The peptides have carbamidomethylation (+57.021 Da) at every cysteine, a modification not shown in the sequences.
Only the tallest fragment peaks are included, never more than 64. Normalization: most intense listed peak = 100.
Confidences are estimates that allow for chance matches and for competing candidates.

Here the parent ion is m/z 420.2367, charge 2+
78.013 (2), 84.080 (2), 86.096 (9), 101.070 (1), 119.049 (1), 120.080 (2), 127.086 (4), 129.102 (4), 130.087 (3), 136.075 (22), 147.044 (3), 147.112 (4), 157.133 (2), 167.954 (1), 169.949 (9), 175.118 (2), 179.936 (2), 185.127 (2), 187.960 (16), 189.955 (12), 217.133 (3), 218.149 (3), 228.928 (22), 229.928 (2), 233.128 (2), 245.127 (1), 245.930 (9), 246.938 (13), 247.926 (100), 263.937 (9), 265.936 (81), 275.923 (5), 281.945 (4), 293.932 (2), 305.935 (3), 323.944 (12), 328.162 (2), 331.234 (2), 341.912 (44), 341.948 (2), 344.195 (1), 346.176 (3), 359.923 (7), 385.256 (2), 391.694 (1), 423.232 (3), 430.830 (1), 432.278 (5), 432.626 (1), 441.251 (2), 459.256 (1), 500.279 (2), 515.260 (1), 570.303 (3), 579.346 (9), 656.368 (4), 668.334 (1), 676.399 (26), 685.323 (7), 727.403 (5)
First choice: YPFTIAK
P(correct): 0.98
Chemical formula: C42H62N8O10; Calculated mass: 838.4589 Da; Mass error: -0.1 ppm; Bond coverage: 6 of 6; Protein match: Outer membrane protein beta-barrel domain-containing protein (TDE_1717, Q73LZ5); Observed mass: 838.459 Da; Stretches of unproven order: none
Peaks accounted for:
mz,ion
84.080,Imm-K-NH3
86.096,Imm-L/I
120.080,Imm-F
129.102,y1-H2O
130.087,y1-NH3
136.075,Imm-Y
147.112,y1
218.149,y2
233.128,a2
331.234,y3
432.278,y4
579.346,y5
676.399,y6

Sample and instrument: Cleaved with trypsin. Instrument | LTQ Orbitrap. Note that fragments of known charge are reported as if singly charged.